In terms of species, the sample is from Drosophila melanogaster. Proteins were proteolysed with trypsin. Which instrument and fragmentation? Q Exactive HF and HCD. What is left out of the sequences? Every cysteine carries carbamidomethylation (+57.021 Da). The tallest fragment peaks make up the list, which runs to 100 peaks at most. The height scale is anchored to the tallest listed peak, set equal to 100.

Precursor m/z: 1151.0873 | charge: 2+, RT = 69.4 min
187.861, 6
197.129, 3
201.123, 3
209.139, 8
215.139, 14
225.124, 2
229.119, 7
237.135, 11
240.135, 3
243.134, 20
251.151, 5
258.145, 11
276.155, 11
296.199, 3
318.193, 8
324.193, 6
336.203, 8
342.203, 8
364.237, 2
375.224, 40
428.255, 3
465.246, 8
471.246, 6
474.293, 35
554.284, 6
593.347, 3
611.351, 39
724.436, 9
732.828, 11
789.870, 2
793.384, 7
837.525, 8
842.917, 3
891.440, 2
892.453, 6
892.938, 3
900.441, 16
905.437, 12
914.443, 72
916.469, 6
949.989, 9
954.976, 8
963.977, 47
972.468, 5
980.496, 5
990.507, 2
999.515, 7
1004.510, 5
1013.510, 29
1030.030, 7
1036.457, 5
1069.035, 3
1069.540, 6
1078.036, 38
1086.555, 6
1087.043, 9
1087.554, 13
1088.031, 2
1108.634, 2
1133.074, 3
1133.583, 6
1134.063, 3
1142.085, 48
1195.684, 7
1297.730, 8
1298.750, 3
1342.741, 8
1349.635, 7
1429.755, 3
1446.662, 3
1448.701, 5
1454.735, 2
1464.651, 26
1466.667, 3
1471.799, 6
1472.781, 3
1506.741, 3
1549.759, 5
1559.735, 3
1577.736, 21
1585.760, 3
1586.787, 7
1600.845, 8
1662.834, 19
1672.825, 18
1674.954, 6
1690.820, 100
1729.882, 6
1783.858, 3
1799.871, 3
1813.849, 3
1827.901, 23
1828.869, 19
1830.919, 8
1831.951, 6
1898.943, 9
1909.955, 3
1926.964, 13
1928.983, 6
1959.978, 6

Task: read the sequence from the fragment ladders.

The precursor appears at m/z 1151.0873 with charge 2+; its neutral mass is 2300.160 Da.

Take water plus a proton (19.018) as the start and read the y series from the C-terminus:
y2 276.155: +257.137 = a gap (could be E + K, or R + T, in either order)
y3 375.224: +99.069 = V
y4 474.293: +99.069 = V
y5 611.351: +137.058 = H
y6 724.436: +113.085 = L/I
y7 837.525: +113.089 = L/I
y9 1108.634: +271.109 = a gap (could be D + R, in either order)
y10 1195.684: +87.050 = S
y11 1342.741: +147.057 = F
y12 1471.799: +129.058 = E
y13 1600.845: +129.046 = E
y14 1729.882: +129.037 = E
y15 1830.919: +101.037 = T
y16 1959.978: +129.059 = E
Delta mass, final y ion to intact peptide (MH+): 341.19 = a stretch of undetermined residues

In the b series, reading runs from the N-terminus and begins at a proton (1.007):
b2 243.134: +242.127 = a gap (could be E + L/I, or K + N, in either order)
b3 342.203: +99.069 = V
b4 471.246: +129.043 = E
b(n) 1349.635: +878.389 = a stretch of undetermined residues
b(n) 1464.651: +115.016 = D
b(n) 1577.736: +113.085 = L/I
b(n) 1690.820: +113.084 = L/I
b(n) 1926.964: +236.144 = a gap (could be H + V, in either order)
From the end of the b ladder to the whole peptide (MH+, less water): 356.19 = a stretch of undetermined residues

Joining the ladders at b 1349.635 and y 1108.634: 156.09 = R

That gives [242.127 Da]VETEEEFSRDLLHVV[257.137 Da]; these steps do not settle the rest. L stands for leucine or isoleucine, which have the same mass.

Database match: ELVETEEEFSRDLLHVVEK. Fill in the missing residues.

242.127: EL, 242.127 by calculation
257.137: EK, 257.138 by calculation
The whole peptide comes to 2300.154 Da, against 2300.160 measured.

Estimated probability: 0.99
Peak labels:
y2	276.155
y3	375.224
y4	474.293
y5	611.351
y6	724.436
y7	837.525
y9	1108.634
y10	1195.684
y11	1342.741
y12	1471.799
y13	1600.845
y14	1729.882
y15	1830.919
y16	1959.978
y16^2	980.496
y17^2	1030.030
y18^2	1086.555
b2	243.134
b3	342.203
b4	471.246
b11	1349.635
b12	1464.651
b12^2	732.828
b13	1577.736
b14	1690.820
b15	1827.901
b15^2	914.443
b16	1926.964
b16^2	963.977
b17^2	1013.510
b18^2	1078.036
y2-H2O	258.145
y5-H2O	593.347
b2-H2O	225.124
b3-H2O	324.193
b5-H2O	554.284
b12-H2O	1446.662
b13-H2O	1559.735
b14-H2O	1672.825
b15-H2O^2	905.437
b16-H2O^2	954.976
b17-H2O^2	1004.510
b18-H2O^2	1069.035
a2	215.139
a14	1662.834
a16	1898.943
precursor-H2O^2	1142.085
internal VE-CO	201.123
internal HV-CO	209.139
internal VE	229.119
internal HV	237.135
internal LH	251.151
internal HVV	336.203
internal LLH	364.237
internal HVVE	465.246
b18-H2O^2 13C	1069.540